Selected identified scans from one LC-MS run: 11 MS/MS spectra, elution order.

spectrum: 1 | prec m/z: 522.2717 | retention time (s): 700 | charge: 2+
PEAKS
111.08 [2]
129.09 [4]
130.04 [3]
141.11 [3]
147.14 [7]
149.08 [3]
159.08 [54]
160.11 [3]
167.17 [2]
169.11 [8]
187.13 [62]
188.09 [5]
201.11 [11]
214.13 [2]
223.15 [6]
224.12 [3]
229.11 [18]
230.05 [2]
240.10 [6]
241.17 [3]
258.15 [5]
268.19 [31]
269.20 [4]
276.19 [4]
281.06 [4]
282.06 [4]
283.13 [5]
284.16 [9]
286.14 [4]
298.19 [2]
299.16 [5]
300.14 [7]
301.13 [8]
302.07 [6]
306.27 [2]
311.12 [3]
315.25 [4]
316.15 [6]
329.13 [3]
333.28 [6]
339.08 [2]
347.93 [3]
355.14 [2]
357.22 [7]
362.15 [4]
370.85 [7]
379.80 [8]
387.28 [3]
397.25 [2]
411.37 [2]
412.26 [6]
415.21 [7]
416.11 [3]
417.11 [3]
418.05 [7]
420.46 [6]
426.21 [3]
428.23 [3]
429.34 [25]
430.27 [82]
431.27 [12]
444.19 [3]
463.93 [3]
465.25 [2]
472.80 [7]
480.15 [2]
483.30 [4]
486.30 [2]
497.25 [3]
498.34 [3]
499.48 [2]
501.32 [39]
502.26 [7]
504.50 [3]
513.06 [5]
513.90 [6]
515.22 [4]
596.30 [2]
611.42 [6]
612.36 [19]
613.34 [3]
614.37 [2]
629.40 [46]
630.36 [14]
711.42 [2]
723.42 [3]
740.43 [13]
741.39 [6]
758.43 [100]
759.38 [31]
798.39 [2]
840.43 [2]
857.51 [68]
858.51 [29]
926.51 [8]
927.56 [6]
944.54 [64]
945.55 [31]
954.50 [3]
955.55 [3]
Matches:
- VSVEQAPGEK (near certain, 99%)
PTMs: none
Chemical formula: C44H74N12O17
Precursor mass error: -0.6 ppm
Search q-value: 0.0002
Taxon: Ruminiclostridium cellulolyticum
Observed mass: 1042.529 Da
Matched peaks: y1 at 147.14 | a2 at 159.08 | b2-H2O at 169.11 | b2 at 187.13 | b3-H2O at 268.19 | y2 at 276.19 | b3 at 286.14 | y3-NH3 at 316.15 | y3 at 333.28 | y7^2+ at 379.80 | a4 at 387.28 | b4-H2O at 397.25 | y4-H2O at 412.26 | b4 at 415.21 | b4 13C at 416.11 | y8^2+ at 429.34 | y4 at 430.27 | y4 13C at 431.27 | y5-H2O at 483.30 | y5 at 501.32 | y5 13C at 502.26 | b6-H2O at 596.30 | y6-H2O at 611.42 | y6-NH3 at 612.36 | y6-NH3 13C at 613.34 | y6 at 629.40 | y6 13C at 630.36 | b7 at 711.42 | y7-H2O or a8 at 740.43 | y7 at 758.43 | y7 13C at 759.38 | y8-NH3 at 840.43 | y8 at 857.51 | y8 13C at 858.51 | y9-H2O at 926.51 | y9 at 944.54 | y9 13C at 945.55

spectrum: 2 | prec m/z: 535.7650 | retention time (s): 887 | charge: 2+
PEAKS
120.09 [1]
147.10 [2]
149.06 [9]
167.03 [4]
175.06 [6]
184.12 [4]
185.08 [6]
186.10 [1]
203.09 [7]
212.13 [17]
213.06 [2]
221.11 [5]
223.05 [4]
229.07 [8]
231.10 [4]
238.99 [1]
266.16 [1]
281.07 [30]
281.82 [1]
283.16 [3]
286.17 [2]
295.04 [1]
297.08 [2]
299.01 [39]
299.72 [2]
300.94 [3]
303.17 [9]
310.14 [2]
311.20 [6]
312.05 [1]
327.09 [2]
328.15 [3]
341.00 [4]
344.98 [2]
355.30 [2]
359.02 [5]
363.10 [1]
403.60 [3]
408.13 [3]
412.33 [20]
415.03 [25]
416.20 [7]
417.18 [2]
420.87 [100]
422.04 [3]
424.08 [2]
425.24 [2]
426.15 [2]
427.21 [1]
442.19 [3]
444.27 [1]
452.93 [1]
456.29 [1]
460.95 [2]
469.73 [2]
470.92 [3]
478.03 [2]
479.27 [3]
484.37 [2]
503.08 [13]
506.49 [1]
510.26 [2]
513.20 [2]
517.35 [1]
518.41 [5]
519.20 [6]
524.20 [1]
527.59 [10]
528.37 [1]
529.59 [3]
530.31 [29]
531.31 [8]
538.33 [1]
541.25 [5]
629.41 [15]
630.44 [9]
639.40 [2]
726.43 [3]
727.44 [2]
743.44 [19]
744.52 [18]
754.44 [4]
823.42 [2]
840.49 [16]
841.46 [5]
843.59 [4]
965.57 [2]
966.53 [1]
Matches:
- DDPNVNIQR (near certain, 99%)
PTMs: none
Chemical formula: C43H71N15O17
Precursor mass error: +0.2 ppm
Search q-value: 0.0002
Taxon: Ruminiclostridium cellulolyticum
Observed mass: 1069.515 Da
Matched peaks: y1 at 175.06 | a2 at 203.09 | b2 at 231.10 | y2 at 303.17 | b3 at 328.15 | y7^2+ at 420.87 | b4 at 442.19 | precursor-NH3^2+ at 527.59 | y4 at 530.31 | y4 13C at 531.31 | b5 at 541.25 | y5 at 629.41 | y6-NH3 at 726.43 | y6 at 743.44 | y7 at 840.49 | y7 13C at 841.46

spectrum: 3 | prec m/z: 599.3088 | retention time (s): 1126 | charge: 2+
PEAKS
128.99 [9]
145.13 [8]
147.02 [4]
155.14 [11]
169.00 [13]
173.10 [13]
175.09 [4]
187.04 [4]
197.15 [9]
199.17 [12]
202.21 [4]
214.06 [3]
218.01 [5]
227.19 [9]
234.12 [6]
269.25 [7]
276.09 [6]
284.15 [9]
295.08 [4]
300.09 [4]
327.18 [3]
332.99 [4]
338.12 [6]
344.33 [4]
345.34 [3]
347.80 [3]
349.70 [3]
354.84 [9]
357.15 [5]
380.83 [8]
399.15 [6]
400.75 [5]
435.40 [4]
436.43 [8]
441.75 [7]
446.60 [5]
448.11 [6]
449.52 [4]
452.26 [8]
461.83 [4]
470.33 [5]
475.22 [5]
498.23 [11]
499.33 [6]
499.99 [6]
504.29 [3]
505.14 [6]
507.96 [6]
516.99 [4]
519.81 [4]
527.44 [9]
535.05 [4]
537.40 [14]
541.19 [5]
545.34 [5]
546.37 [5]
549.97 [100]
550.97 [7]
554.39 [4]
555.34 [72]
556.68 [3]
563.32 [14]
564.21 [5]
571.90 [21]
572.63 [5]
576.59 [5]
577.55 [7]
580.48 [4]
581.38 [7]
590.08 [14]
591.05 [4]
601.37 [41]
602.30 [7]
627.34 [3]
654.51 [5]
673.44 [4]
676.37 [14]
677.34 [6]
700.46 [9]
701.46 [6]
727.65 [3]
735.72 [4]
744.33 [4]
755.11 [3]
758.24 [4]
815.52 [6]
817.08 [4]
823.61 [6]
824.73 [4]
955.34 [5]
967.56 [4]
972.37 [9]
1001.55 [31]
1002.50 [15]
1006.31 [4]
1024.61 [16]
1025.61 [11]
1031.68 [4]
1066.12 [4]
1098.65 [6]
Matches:
- VPGEDVPVETR (near certain, 99%)
PTMs: none
Chemical formula: C51H84N14O19
Precursor mass error: -0.6 ppm
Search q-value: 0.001
Taxon: Ruminiclostridium cellulolyticum
Observed mass: 1196.603 Da
Matched peaks: y1 at 175.09 | b2 at 197.15 | b5 at 498.23 | y4 at 504.29 | y10^2+ at 549.97 | y5 at 601.37 | y5 13C at 602.30 | b7-H2O at 676.37 | b7-H2O 13C at 677.34 | y6 at 700.46 | y7 at 815.52 | y9 at 1001.55 | y9 13C at 1002.50 | y10 at 1098.65

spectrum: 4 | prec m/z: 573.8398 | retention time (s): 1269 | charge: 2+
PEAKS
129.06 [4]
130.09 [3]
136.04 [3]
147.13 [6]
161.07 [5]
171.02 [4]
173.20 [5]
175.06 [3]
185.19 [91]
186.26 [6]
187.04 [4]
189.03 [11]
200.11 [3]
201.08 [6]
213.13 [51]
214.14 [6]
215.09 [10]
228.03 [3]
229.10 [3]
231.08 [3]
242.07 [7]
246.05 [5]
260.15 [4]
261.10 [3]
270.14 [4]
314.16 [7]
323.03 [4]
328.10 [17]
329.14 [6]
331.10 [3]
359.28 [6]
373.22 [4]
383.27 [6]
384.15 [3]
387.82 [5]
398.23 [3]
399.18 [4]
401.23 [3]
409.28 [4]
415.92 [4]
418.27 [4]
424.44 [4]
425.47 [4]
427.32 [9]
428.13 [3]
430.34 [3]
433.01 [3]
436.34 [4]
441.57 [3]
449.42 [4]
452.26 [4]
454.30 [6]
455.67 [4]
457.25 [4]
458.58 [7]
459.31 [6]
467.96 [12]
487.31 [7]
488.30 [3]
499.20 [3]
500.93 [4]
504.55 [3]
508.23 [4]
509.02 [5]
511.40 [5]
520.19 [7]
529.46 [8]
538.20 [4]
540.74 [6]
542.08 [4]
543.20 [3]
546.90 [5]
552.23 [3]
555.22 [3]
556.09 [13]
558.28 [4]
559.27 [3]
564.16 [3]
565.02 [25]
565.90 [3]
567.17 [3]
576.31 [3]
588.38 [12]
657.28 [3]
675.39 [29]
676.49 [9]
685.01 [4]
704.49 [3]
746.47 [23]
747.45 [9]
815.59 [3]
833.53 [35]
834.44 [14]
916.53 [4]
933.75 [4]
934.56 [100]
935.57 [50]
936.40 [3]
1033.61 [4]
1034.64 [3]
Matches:
- LVTSASTGAVLK (near certain, 99%)
PTMs: none
Chemical formula: C50H91N13O17
Precursor mass error: -0.5 ppm
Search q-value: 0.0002
Taxon: Ruminiclostridium cellulolyticum
Observed mass: 1145.665 Da
Matched peaks: y1 at 147.13 | a2 at 185.19 | b2 at 213.13 | y2 at 260.15 | b3 at 314.16 | y3 at 359.28 | a4 at 373.22 | b4-H2O at 383.27 | b4 at 401.23 | y4 at 430.34 | b5-H2O at 454.30 | y10^2+ at 467.96 | y5 at 487.31 | precursor-H2O^2+ at 565.02 | y6 at 588.38 | y7 at 675.39 | y7 13C at 676.49 | y8 at 746.47 | y8 13C at 747.45 | y9 at 833.53 | y9 13C at 834.44 | y10-H2O at 916.53 | y10 at 934.56 | y10 13C at 935.57 | y11 at 1033.61 | y11 13C at 1034.64

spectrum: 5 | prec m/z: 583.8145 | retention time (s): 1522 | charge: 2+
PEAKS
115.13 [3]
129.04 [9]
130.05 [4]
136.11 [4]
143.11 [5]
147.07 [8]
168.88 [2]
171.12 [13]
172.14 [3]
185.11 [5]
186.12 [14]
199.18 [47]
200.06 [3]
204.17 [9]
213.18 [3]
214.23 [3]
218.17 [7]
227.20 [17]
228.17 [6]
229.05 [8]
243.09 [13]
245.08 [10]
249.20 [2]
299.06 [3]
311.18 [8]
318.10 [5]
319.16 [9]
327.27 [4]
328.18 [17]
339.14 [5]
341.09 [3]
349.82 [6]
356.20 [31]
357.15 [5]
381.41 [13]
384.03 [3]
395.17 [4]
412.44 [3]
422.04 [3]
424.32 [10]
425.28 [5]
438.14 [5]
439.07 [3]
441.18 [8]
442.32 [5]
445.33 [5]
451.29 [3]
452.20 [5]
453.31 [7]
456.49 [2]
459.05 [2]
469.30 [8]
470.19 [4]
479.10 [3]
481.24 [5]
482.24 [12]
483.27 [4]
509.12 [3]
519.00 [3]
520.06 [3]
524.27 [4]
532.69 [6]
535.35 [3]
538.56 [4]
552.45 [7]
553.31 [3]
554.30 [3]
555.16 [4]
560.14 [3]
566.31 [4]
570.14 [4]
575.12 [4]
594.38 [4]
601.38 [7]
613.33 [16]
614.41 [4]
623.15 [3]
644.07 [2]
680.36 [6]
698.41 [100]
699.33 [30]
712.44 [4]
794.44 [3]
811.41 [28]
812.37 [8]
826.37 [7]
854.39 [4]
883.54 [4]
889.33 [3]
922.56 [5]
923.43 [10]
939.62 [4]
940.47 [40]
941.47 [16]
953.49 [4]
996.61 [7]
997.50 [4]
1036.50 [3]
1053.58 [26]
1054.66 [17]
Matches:
- LGGQLPGYYAK (near certain, 99%)
PTMs: none
Chemical formula: C55H83N13O15
Precursor mass error: +1.1 ppm
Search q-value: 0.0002
Observed mass: 1165.614 Da
Matched peaks: y1-H2O at 129.04 | imm Y at 136.11 | a2 at 143.11 | y1 at 147.07 | b2 at 171.12 | y2 at 218.17 | b3 at 228.17 | a4 at 328.18 | b4-NH3 at 339.14 | b4 at 356.20 | b4 13C at 357.15 | y3 at 381.41 | b5-H2O at 451.29 | b5 at 469.30 | b6 at 566.31 | y5 at 601.38 | y6 at 698.41 | y6 13C at 699.33 | y7-NH3 at 794.44 | y7 at 811.41 | y7 13C at 812.37 | y9 at 996.61 | y9 13C at 997.50 | y10-NH3 at 1036.50 | y10 at 1053.58 | y10 13C at 1054.66

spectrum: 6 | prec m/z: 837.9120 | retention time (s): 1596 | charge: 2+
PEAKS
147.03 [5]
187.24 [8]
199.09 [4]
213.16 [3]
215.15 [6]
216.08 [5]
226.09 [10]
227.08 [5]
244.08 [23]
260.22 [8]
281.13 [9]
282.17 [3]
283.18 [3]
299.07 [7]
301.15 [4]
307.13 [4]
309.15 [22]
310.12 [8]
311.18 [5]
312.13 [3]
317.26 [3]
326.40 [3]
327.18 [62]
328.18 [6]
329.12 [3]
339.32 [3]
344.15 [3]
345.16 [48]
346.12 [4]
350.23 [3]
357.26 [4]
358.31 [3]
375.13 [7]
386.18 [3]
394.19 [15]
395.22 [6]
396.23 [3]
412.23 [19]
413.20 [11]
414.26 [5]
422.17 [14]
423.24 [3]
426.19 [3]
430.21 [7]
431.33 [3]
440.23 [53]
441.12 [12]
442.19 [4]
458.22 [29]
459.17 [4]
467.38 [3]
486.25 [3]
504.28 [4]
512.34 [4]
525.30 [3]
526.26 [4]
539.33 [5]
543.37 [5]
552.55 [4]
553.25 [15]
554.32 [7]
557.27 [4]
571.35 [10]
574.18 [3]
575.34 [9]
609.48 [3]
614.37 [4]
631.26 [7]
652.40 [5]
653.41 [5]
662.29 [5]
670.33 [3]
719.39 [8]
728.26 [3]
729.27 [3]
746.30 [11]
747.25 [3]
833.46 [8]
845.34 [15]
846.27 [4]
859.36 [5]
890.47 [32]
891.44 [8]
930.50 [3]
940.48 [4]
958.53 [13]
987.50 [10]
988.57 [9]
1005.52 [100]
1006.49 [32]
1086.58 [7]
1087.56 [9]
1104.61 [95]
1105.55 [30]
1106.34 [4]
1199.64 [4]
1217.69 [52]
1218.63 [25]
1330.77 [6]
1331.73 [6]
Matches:
- ENTIIVDGNGSAEDIK (near certain, 99%)
PTMs: none
Chemical formula: C69H115N19O29
Precursor mass error: -0.8 ppm
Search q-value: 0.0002
Taxon: Ruminiclostridium cellulolyticum
Observed mass: 1673.809 Da
Matched peaks: b2-H2O at 226.09 | b2 at 244.08 | y2 at 260.22 | a3 at 317.26 | b3-H2O at 327.18 | b3 at 345.16 | y3-H2O at 357.26 | a4 at 430.21 | b4-H2O at 440.23 | b4-H2O 13C at 441.12 | b4 at 458.22 | b4 13C at 459.17 | y4-H2O at 486.25 | y4 at 504.28 | a5 at 543.37 | b5-H2O or y11^2+ at 553.25 | y5-H2O at 557.27 | b5 at 571.35 | y5 at 575.34 | b6-H2O at 652.40 | b6-NH3 at 653.41 | y6 at 662.29 | b6 at 670.33 | y7 at 719.39 | y8 at 833.46 | y9 at 890.47 | y9 13C at 891.44 | y10-H2O at 987.50 | y10 at 1005.52 | y10 13C at 1006.49 | y11-H2O at 1086.58 | y11-NH3 at 1087.56 | y11 at 1104.61 | y11 13C at 1105.55 | y12-H2O at 1199.64 | y12 at 1217.69 | y12 13C at 1218.63 | y13 at 1330.77 | y13 13C at 1331.73

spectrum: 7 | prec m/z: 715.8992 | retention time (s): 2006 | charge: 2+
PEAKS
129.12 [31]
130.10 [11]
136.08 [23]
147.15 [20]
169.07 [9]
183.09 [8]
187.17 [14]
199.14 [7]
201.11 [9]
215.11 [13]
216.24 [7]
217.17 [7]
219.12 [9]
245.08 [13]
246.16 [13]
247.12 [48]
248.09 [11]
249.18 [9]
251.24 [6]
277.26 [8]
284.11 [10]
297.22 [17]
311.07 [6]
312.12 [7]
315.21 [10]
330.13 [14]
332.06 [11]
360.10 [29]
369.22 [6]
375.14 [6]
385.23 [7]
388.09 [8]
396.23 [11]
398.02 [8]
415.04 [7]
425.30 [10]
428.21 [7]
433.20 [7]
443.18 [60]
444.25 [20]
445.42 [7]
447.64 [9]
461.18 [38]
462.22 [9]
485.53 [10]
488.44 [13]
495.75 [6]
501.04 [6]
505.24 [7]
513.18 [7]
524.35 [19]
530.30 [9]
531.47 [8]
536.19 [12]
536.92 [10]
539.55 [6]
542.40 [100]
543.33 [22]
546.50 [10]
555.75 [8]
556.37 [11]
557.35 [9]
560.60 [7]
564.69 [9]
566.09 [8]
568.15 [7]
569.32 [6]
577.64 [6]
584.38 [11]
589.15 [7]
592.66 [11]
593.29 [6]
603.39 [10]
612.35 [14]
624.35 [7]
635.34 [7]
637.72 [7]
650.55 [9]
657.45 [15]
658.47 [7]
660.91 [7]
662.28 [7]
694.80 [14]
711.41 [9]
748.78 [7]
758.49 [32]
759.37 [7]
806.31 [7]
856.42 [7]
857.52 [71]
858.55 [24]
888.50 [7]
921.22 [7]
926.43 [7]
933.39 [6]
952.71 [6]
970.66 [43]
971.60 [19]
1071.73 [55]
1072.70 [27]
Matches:
- MDITIVTDPAKVK (near certain, 99%)
PTMs: none
Chemical formula: C63H111N15O20S
Precursor mass error: -0.8 ppm
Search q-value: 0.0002
Taxon: Methanothrix soehngenii
Observed mass: 1429.784 Da
Matched peaks: y1-H2O at 129.12 | y1 at 147.15 | a2 at 219.12 | b2 at 247.12 | b3 at 360.10 | a4 at 433.20 | b4-H2O at 443.18 | b4-H2O 13C at 444.25 | b4 at 461.18 | b4 13C at 462.22 | y5-H2O at 524.35 | y5 at 542.40 | y5 13C at 543.33 | b5-H2O at 556.37 | y12^2+ at 650.55 | y6 at 657.45 | y6 13C at 658.47 | y7 at 758.49 | y7 13C at 759.37 | y8 at 857.52 | y8 13C at 858.55 | y9-H2O at 952.71 | y9 at 970.66 | y9 13C at 971.60 | y10 at 1071.73 | y10 13C at 1072.70

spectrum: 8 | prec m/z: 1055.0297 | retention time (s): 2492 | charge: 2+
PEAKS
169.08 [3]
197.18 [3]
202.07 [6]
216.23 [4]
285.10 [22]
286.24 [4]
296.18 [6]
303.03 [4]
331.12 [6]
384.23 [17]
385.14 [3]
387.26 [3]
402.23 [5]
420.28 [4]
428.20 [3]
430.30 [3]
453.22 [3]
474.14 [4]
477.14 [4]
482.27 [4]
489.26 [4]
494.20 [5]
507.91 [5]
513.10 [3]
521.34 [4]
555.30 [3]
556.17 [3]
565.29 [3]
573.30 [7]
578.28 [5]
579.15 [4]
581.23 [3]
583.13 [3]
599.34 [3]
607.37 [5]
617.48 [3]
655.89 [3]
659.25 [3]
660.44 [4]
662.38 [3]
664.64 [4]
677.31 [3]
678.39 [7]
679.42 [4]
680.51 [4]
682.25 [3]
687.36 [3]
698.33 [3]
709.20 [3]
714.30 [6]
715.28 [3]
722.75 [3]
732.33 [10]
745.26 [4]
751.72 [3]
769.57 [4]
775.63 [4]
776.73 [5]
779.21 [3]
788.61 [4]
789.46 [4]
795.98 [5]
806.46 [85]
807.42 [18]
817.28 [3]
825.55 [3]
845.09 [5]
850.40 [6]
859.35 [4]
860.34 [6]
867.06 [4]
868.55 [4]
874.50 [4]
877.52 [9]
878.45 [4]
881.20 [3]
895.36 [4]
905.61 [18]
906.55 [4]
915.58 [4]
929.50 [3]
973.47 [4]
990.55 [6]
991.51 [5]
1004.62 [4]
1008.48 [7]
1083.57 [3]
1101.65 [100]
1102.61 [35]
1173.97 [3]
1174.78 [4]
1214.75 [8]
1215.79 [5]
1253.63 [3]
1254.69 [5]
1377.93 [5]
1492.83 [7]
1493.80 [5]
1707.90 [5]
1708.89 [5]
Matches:
- NSTVSQDYIPVVPMGTSVSK (near certain, 99%)
PTMs: none
Chemical formula: C91H149N23O32S
Precursor mass error: -0.5 ppm
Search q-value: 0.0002
Taxon: Ruminiclostridium cellulolyticum
Observed mass: 2108.045 Da
Matched peaks: b2 at 202.07 | y2-H2O at 216.23 | b3-H2O at 285.10 | b4-H2O at 384.23 | y4 at 420.28 | b5 at 489.26 | y5 at 521.34 | y6 at 578.28 | b6-H2O at 599.34 | b7-H2O at 714.30 | b7 at 732.33 | y8-NH3 at 789.46 | y8 at 806.46 | y8 13C at 807.42 | b8-H2O at 877.52 | b8 at 895.36 | y9 at 905.61 | y9 13C at 906.55 | b9-H2O at 990.55 | y10 at 1004.62 | b9 at 1008.48 | y11-H2O at 1083.57 | y11 at 1101.65 | y11 13C at 1102.61 | y12 at 1214.75 | y12 13C at 1215.79 | y14 at 1492.83 | y14 13C at 1493.80 | y16 at 1707.90 | y16 13C at 1708.89

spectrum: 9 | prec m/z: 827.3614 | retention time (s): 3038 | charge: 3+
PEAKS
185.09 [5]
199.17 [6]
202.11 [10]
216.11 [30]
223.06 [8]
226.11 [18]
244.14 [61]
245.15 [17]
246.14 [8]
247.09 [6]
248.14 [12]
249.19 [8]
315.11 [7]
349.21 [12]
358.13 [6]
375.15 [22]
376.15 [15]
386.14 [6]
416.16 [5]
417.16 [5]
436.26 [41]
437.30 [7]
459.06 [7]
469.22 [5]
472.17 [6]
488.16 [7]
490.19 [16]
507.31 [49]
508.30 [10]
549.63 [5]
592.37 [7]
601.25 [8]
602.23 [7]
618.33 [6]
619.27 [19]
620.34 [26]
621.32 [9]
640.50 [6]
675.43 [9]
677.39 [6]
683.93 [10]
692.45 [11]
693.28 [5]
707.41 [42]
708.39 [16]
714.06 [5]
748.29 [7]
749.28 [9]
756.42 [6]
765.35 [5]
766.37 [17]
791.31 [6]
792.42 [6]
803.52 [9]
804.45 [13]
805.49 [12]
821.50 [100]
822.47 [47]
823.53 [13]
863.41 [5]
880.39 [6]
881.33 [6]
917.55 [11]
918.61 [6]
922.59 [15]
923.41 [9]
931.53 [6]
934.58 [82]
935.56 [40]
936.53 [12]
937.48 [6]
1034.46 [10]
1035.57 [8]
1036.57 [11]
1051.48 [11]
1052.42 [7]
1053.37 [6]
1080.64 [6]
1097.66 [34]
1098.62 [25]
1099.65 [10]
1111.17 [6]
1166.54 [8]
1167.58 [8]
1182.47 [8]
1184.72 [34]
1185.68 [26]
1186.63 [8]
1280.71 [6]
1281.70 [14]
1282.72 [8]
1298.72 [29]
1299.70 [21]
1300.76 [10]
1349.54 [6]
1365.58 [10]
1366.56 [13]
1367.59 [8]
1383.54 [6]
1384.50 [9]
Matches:
- NEMDEFNGNMNSYLNSLASTTK (near certain, 99%)
PTMs: none
Chemical formula: C102H158N28O40S2
Precursor mass error: -0.3 ppm
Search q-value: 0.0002
Taxon: Ruminiclostridium cellulolyticum
Observed mass: 2479.062 Da
Matched peaks: a2 at 216.11 | b2-H2O at 226.11 | b2 at 244.14 | y2 at 248.14 | y3 at 349.21 | b3-NH3 at 358.13 | b3 at 375.15 | y4 at 436.26 | y4 13C at 437.30 | b4-H2O at 472.17 | b4 at 490.19 | y5 at 507.31 | y5 13C at 508.30 | b5-H2O at 601.25 | b5 at 619.27 | y6 at 620.34 | y6 13C at 621.32 | b12^2+ at 692.45 | y7 at 707.41 | y7 13C at 708.39 | b6-H2O at 748.29 | b6-NH3 at 749.28 | b6 at 766.37 | y8-H2O at 803.52 | y8-NH3 at 804.45 | y8 at 821.50 | y8 13C at 822.47 | b7-NH3 at 863.41 | b7 at 880.39 | y9-NH3 at 917.55 | y9-NH3 13C at 918.61 | y17^2+ at 931.53 | y9 at 934.58 | y9 13C at 935.56 | b9-NH3 at 1034.46 | b9-NH3 13C at 1035.57 | b9 at 1051.48 | b9 13C at 1052.42 | y10-NH3 at 1080.64 | y10 at 1097.66 | y10 13C at 1098.62 | b10 at 1182.47 | y11 at 1184.72 | y11 13C at 1185.68 | y12-H2O at 1280.71 | y12-NH3 at 1281.70 | y12-NH3 13C at 1282.72 | y12 at 1298.72 | y12 13C at 1299.70 | b12-H2O at 1365.58 | b12-NH3 at 1366.56 | b12-NH3 13C at 1367.59 | b12 at 1383.54

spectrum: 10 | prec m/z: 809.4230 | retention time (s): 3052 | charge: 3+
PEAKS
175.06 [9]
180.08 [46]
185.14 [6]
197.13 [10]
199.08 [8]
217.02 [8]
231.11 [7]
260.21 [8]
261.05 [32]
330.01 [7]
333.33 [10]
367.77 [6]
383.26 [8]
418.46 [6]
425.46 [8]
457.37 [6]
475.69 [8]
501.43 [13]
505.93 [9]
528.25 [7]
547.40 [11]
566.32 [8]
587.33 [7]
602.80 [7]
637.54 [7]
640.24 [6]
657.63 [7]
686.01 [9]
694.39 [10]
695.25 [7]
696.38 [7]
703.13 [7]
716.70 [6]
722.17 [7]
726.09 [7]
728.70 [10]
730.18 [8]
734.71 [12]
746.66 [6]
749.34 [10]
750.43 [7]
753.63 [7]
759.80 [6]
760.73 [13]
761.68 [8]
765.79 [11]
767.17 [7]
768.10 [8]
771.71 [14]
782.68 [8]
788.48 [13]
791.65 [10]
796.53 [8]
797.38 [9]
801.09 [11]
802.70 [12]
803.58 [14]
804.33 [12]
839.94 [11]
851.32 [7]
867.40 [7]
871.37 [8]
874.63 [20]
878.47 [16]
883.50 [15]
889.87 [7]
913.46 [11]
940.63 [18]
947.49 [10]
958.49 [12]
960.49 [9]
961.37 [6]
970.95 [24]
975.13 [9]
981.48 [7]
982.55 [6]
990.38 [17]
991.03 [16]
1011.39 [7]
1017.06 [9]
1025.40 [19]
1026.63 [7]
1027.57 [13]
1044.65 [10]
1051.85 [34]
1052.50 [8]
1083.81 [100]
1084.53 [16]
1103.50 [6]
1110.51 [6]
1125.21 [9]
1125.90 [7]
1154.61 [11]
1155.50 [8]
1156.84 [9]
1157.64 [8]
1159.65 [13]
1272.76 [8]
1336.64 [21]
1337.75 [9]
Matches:
- SEIVHVNVFEIDGLNNVTIADK (near certain, 99%)
PTMs: none
Chemical formula: C107H172N28O36
Precursor mass error: -0.7 ppm
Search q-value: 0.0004
Taxon: Ruminiclostridium cellulolyticum
Observed mass: 2425.247 Da
Matched peaks: b2-H2O at 199.08 | b2 at 217.02 | b3 at 330.01 | y3 or b6^2+ at 333.33 | y5 at 547.40 | b5 at 566.32 | precursor-H2O^3+ at 803.58 | y8 at 874.63 | b8 at 878.47 | b17^2+ at 940.63 | b9 at 1025.40 | y10-NH3 at 1027.57 | y10 at 1044.65 | b10 at 1154.61 | b10 13C at 1155.50 | y11 at 1159.65 | y12 at 1272.76

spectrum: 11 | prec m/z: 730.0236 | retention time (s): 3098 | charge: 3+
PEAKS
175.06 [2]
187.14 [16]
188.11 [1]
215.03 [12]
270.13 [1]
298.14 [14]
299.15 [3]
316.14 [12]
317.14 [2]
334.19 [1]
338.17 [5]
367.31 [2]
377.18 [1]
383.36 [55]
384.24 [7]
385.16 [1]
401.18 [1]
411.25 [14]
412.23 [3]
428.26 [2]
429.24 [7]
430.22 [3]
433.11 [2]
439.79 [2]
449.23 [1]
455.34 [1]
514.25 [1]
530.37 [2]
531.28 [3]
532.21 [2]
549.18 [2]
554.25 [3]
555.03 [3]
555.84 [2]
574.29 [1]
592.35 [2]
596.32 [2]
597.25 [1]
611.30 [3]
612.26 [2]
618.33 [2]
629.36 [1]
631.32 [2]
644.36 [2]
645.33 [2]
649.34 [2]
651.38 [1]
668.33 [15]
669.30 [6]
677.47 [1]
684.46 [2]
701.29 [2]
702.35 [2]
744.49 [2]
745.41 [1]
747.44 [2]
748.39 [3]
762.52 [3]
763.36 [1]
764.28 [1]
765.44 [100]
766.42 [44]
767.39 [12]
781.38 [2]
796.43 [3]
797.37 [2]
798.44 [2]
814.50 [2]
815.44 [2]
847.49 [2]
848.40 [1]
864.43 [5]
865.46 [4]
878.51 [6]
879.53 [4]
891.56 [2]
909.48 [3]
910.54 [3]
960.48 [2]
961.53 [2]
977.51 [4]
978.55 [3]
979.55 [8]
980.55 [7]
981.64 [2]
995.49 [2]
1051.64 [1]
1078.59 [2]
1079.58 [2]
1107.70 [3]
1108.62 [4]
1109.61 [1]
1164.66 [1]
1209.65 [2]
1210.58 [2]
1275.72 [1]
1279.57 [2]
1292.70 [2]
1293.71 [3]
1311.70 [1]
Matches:
- DVTIYGLFDNATIPGGSEYR (near certain, 99%)
PTMs: none
Chemical formula: C98H146N24O33
Precursor mass error: +0.3 ppm
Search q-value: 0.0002
Taxon: Ruminiclostridium cellulolyticum
Observed mass: 2187.049 Da
Matched peaks: a2 at 187.14 | b2 at 215.03 | b3-H2O at 298.14 | b3 at 316.14 | y2 at 338.17 | y7^2+ at 383.36 | b4-H2O at 411.25 | b4-H2O 13C at 412.23 | b4 at 429.24 | y8^2+ at 439.79 | y4 at 554.25 | b5 at 592.35 | y5 at 611.30 | y5 13C at 612.26 | y6 at 668.33 | y6 13C at 669.30 | b7-H2O at 744.49 | b7-H2O 13C at 745.41 | y7-NH3 at 748.39 | b7 at 762.52 | b7 13C at 763.36 | y7 at 765.44 | y7 13C at 766.42 | y8 at 878.51 | y8 13C at 879.53 | b8-H2O at 891.56 | b8 at 909.48 | y9 at 979.55 | y9 13C at 980.55 | b11 at 1209.65 | b12-H2O at 1292.70

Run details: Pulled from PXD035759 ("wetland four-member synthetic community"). The sample: organism: Ruminiclostridium cellulolyticum + Desulfovibrio vulgaris + Methanospirillum hungatei + Methanosaeta concilii; strain: H10 + Hildenborough + JF-1 + GP6; material: cells (quad-culture cell pellet); medium: modified VM medium with 10 g/L cellulose. The protease used was trypsin. Fragmentation was carried out by HCD, with LTQ Orbitrap Elite as the instrument. Fragment masses are of low resolution, good to about 0.5 m/z.